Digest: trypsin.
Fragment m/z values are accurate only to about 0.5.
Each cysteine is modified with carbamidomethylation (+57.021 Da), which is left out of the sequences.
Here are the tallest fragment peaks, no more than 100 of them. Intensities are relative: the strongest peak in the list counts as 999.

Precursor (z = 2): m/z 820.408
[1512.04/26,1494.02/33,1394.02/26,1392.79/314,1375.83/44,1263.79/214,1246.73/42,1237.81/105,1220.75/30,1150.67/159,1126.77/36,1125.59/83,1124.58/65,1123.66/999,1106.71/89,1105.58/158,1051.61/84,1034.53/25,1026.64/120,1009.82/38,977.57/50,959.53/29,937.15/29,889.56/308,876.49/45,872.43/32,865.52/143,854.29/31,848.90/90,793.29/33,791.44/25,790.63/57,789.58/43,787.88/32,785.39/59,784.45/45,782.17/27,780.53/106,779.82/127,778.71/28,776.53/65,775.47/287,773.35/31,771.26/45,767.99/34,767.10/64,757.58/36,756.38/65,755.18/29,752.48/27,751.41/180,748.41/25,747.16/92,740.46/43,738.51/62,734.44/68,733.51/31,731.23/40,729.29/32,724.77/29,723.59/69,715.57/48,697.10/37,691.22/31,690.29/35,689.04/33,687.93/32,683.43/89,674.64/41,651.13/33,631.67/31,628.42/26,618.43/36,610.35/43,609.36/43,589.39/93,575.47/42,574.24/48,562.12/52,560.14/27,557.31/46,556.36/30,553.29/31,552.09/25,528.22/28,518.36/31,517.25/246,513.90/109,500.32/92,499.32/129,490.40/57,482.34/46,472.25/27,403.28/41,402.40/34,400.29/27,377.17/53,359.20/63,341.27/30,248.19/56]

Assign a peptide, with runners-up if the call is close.
[Gln->pyro-Glu]-QYKNPHNGEVIETK
Match confidence: 0.99
Lower-ranked matches: none close

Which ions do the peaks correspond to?
- y2, 248.19
- y4, 490.40
- y5, 589.39
- y7, 775.47
- y8, 889.56
- y9, 1026.64
- y9 2+, 513.90
- y10, 1123.66
- y11, 1237.81
- y12 2+, 683.43
- b3, 403.28
- b4, 517.25
- b6, 751.41
- b7, 865.52
- b9, 1051.61
- b10, 1150.67
- b11, 1263.79
- b12, 1392.79
- y10-H2O, 1105.58
- y11-NH3, 1220.75
- b4-H2O, 499.32
- b6-H2O, 733.51
- b6-NH3, 734.44
- b9-NH3, 1034.53
- b11-NH3, 1246.73
- b12-NH3, 1375.83
- b4 iso1, 518.36
- b6 iso1, 752.48
- y7 iso1, 776.53
- y10-H2O iso1, 1106.71
- y10 iso1, 1124.58

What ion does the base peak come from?
The ion y10 gives the peak at m/z 1123.66; it corresponds to the last 10 residues (PHNGEVIETK), charge 1+.